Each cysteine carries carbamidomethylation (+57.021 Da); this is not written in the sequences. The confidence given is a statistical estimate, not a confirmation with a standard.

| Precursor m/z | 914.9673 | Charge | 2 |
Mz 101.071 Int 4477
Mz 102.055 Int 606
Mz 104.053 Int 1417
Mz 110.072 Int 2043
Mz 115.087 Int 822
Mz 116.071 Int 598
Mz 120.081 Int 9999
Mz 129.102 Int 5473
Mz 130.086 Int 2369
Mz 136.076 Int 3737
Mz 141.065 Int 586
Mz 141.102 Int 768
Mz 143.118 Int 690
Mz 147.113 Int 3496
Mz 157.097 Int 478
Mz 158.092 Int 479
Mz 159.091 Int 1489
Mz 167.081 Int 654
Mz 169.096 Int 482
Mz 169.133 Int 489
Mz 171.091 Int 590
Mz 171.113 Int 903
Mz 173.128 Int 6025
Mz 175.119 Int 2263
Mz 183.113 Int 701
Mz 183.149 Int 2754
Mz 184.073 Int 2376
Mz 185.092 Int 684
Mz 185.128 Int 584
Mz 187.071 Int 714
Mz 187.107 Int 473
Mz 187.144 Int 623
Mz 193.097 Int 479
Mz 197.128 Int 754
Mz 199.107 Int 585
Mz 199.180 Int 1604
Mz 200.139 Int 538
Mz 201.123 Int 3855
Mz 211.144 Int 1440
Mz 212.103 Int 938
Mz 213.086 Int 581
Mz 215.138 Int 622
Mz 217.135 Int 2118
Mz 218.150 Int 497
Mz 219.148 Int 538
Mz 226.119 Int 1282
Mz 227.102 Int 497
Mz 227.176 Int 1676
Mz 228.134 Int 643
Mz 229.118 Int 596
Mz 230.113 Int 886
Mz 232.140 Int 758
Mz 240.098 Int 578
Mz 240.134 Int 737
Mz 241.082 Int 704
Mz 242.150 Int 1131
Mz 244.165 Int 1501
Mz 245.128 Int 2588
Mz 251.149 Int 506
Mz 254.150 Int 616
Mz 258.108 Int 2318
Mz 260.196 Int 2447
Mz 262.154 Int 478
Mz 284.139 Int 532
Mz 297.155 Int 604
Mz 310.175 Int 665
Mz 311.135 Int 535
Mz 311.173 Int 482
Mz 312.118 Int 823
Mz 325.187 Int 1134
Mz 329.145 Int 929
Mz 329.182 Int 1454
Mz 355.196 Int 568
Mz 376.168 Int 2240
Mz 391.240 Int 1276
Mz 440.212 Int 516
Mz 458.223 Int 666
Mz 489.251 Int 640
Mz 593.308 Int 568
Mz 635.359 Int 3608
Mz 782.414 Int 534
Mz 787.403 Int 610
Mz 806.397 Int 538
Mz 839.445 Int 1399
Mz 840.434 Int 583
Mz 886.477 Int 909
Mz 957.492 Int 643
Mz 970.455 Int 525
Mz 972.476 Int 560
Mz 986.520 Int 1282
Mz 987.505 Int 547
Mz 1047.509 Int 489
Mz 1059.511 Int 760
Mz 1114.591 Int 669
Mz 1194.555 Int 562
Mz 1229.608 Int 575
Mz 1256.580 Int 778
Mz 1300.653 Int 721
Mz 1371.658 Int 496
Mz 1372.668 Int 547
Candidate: SLQEAADKFGFPFMLK
How sure: confident
Lower-ranked matches: none
Modified residues: none
Theoretical neutral mass: 1827.9229 Da
Precursor mass error: -1.6 ppm
Backbone bonds with an ion: 11 of 15
Species: Neurospora crassa
Measured neutral mass: 1827.920 Da
Fragment annotation:
147.113: y(1)
260.196: y(2)
391.240: y(3)
635.359: y(5)
782.414: y(6)
839.445: y(7)
986.520: y(8)
1300.653: y(11)
201.123: b(2)
329.182: b(3)
458.223: b(4)
1047.509: b(10)
129.102: y(1)-18
130.086: y(1)-17
806.397: y(14)-17^2+
183.113: b(2)-18
311.173: b(3)-18
440.212: b(4)-18
972.476: b(9)-18
173.128: a(2)
258.108: int(AAD)
311.135: int(QEA-18)
329.145: int(QEA)
376.168: int(PFM)
489.251: int(PFML)
101.071: immonium Q
102.055: immonium E
104.053: immonium M
120.081: immonium F

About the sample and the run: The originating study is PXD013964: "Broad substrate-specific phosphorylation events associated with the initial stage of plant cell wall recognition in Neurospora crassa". Sample source (organism): Neurospora crassa. Experimental condition: strain: FGSC 2489; genotype: wild type; medium: Vogel's salts, pre-grown on 2% sucrose; treatment: glucomannodextrins; dose: 2 mM; time: 2 minute. The protease here was trypsin. For these measurements the instrument was Q Exactive.